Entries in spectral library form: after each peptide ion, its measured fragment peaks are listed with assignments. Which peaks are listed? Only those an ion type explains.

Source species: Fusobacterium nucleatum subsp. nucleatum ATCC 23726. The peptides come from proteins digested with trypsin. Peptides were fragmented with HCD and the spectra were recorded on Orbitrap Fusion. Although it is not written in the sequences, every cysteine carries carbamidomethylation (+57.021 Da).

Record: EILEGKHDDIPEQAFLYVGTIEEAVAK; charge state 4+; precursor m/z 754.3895
183.149 ... 274 (int(IP-CO))
199.108 ... 133 (int(PE-CO))
211.144 ... 171 (int(IP))
215.139 ... 579 (a2)
218.150 ... 384 (y2)
227.103 ... 564 (int(PE))
229.119 ... 130 (int(DI))
243.134 ... 489 (b2)
317.219 ... 161 (y3)
340.187 ... 277 (int(IPE))
355.162 ... 646 (int(PEQ))
388.256 ... 210 (y4)
426.199 ... 303 (int(PEQA))
517.298 ... 221 (y5)
573.269 ... 147 (int(PEQAF))
646.342 ... 541 (y6)
688.842 ... 185 (b12^2)
759.426 ... 238 (y7)
779.382 ... 203 (b14-H2O^2)
788.388 ... 675 (b14^2)
853.416 ... 173 (b15-NH3^2)
860.474 ... 204 (y8)
861.921 ... 260 (b15^2)
862.423 ... 374 (b15^2 13C)
899.484 ... 292 (y9-H2O)
917.496 ... 999 (y9)
998.553 ... 154 (y10-H2O)
1016.563 ... 275 (y10)
1132.563 ... 209 (b10-H2O)
1150.577 ... 466 (b10)
1179.626 ... 211 (y11)
Probability correct: 99%

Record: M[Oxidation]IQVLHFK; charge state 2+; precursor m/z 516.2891
101.071 ... 73 (imm(Q))
104.053 ... 61 (imm(M))
110.071 ... 313 (imm(H))
120.081 ... 183 (imm(F))
129.103 ... 310 (y1-H2O)
130.087 ... 165 (y1-NH3)
147.113 ... 274 (y1)
197.129 ... 78 (b2-CH4SO)
200.140 ... 129 (int(QV-CO))
228.135 ... 78 (int(QV))
233.133 ... 999 (a2)
251.151 ... 165 (int(LH))
257.141 ... 90 (int(HF-CO))
261.128 ... 116 (b2)
276.172 ... 62 (y2-H2O)
285.136 ... 237 (int(HF))
294.182 ... 375 (y2)
325.188 ... 116 (b3-CH4SO)
341.220 ... 75 (int(IQV))
350.220 ... 166 (int(VLH))
377.718 ... 56 (y6-NH3^2)
389.187 ... 162 (b3)
398.220 ... 106 (int(LHF))
431.242 ... 421 (y3)
478.279 ... 90 (int(QVLH))
488.256 ... 75 (b4)
537.342 ... 73 (b5-CH4SO)
544.326 ... 217 (y4)
643.395 ... 178 (y5)
754.429 ... 262 (y6-NH3)
771.454 ... 209 (y6)
884.539 ... 58 (y7)
Probability correct: 99%

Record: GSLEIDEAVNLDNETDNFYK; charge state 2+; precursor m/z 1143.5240
173.129 ... 112 (int(SL-CO))
201.124 ... 217 (int(SL))
215.139 ... 204 (int(LE-CO))
228.134 ... 194 (int(NL))
229.119 ... 228 (int(ID))
230.077 ... 125 (int(DN))
240.135 ... 999 (b3-H2O)
243.134 ... 778 (int(LE))
244.093 ... 124 (int(NE))
245.077 ... 315 (int(DE))
258.145 ... 339 (b3)
310.177 ... 448 (y2)
312.156 ... 152 (int(SLE-H2O))
316.114 ... 359 (int(DEA))
330.166 ... 131 (int(SLE))
340.151 ... 330 (int(EID-H2O))
356.219 ... 104 (int(LEI))
358.161 ... 224 (int(EID))
359.193 ... 318 (a4)
369.177 ... 349 (b4-H2O)
387.188 ... 727 (b4)
415.183 ... 102 (int(DEAV))
429.200 ... 143 (int(IDEA))
440.216 ... 106 (y3-NH3)
457.245 ... 231 (y3)
500.272 ... 112 (b5)
571.288 ... 536 (y4)
597.290 ... 140 (b6-H2O)
686.317 ... 301 (y5)
787.364 ... 450 (y6)
916.403 ... 206 (y7)
1030.450 ... 418 (y8)
1128.449 ... 108 (y9-NH3)
1145.475 ... 476 (y9)
1258.559 ... 247 (y10)
1355.580 ... 143 (y11-NH3)
1372.603 ... 532 (y11)
1471.682 ... 261 (y12)
1542.711 ... 143 (y13)
Probability correct: 99%